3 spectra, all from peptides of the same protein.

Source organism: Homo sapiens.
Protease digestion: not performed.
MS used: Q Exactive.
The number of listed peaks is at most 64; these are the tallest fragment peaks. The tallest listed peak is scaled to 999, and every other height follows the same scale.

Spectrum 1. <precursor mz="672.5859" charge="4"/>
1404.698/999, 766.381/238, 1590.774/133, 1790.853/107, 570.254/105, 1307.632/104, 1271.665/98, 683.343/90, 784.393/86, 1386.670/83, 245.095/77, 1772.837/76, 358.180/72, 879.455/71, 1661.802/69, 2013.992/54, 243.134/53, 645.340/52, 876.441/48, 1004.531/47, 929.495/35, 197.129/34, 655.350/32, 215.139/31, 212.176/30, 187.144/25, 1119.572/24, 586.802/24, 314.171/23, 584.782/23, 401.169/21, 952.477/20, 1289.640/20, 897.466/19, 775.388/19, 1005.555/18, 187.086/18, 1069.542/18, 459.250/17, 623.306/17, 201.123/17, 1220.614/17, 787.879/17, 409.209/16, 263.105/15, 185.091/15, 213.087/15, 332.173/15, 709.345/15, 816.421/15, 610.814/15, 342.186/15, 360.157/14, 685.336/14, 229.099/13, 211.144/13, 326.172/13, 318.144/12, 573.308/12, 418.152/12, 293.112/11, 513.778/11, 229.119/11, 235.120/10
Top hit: PM[Oxidation]LPDLTLEAWPSTDKTKREEVD (high)
Ion assignments: 185.091 is PS internal; 187.144 is LT-CO internal; 197.129 is LT-H2O internal; 201.123 is DL-CO internal; 211.144 is LP internal; 213.087 is PD internal; 215.139 is LT internal; 229.119 is DL internal; 243.134 is LE internal; 245.095 is b2+; 314.171 is LEA internal; 326.172 is LPD internal; 358.180 is b3+; 401.169 is PSTD internal; 570.254 is b5+; 610.814 is y10++; 655.350 is a6+; 683.343 is b6+; 766.381 is b7-H2O+; 775.388 is y6+; 784.393 is b7+; 876.441 is y7+; 879.455 is b8-H2O+; 897.466 is b8+; 952.477 is y16++; 1004.531 is y8+; 1119.572 is y9+; 1220.614 is y10+; 1289.640 is y11-H2O+; 1307.632 is y11+; 1386.670 is y12-H2O+; 1404.698 is y12+; 1590.774 is y13+; 1661.802 is y14+; 1772.837 is y15-H2O+; 1790.853 is y15+

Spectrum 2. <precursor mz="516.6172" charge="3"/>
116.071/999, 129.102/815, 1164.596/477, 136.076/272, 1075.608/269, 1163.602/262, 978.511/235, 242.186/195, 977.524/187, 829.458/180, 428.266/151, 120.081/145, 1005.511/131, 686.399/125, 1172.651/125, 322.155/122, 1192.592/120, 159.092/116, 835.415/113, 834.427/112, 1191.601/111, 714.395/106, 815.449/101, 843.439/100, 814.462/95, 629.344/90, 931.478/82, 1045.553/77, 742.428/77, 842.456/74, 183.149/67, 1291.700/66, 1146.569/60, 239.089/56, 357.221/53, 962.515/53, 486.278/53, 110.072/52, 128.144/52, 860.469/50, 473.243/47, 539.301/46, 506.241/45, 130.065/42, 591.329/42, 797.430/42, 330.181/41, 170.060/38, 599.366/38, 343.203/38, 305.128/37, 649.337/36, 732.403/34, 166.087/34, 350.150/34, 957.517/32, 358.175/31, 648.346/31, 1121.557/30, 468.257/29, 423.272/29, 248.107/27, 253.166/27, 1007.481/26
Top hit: LKWYQSIRPPYP (high)
Ion assignments: 116.071 is y1+; 136.076 is imm(Y); 159.092 is imm(W); 242.186 is b2+; 358.175 is y3-H2O+; 428.266 is b3+; 473.243 is y4+; 591.329 is b4+; 629.344 is y5+; 742.428 is y6+; 829.458 is y7+; 957.517 is y8+; 1075.608 is b8+; 1172.651 is b9+

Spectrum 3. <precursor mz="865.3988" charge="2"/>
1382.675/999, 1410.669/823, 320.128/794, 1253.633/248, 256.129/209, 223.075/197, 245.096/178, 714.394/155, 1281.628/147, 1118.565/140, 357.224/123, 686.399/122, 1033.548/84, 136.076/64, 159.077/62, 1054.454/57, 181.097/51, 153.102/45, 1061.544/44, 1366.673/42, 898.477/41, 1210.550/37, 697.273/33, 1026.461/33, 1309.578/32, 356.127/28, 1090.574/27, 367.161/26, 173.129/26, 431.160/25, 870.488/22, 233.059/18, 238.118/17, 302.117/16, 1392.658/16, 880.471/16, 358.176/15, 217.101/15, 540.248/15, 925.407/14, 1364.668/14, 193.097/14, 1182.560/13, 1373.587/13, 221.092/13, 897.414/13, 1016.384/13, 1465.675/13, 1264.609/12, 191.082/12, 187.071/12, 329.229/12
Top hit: SIRPPYPSYGYEPM[Oxidation]G (high)
Ion assignments: 136.076 is imm(Y); 159.077 is y2-CH4SO+; 173.129 is a2+; 193.097 is YG-CO internal; 217.101 is PM[Oxidation]-CO internal; 221.092 is YG internal; 223.075 is y2+; 245.096 is PM[Oxidation] internal; 256.129 is y3-CH4SO+; 302.117 is y3-H2O+; 320.128 is y3+; 329.229 is a3+; 357.224 is b3+; 358.176 is PPY internal; 431.160 is y4-H2O+; 686.399 is a6+; 714.394 is b6+; 870.488 is a8+; 880.471 is b8-H2O+; 898.477 is b8+; 1033.548 is a9+; 1061.544 is b9+; 1090.574 is a10+; 1118.565 is b10+; 1253.633 is a11+; 1264.609 is b11-NH3+; 1281.628 is b11+; 1309.578 is y12-CH4SO+; 1382.675 is a12+; 1392.658 is b12-H2O+; 1410.669 is b12+; 1465.675 is y13-CH4SO+

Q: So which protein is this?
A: Amelogenin, X isoform (AMELX, Q99217).

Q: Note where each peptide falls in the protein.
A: LKWYQSIRPPYP (39-50), SIRPPYPSYGYEPMG (44-58), PMLPDLTLEAWPSTDKTKREEVD (169-191).

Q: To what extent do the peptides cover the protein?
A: They cover 43 of 191 residues (23%).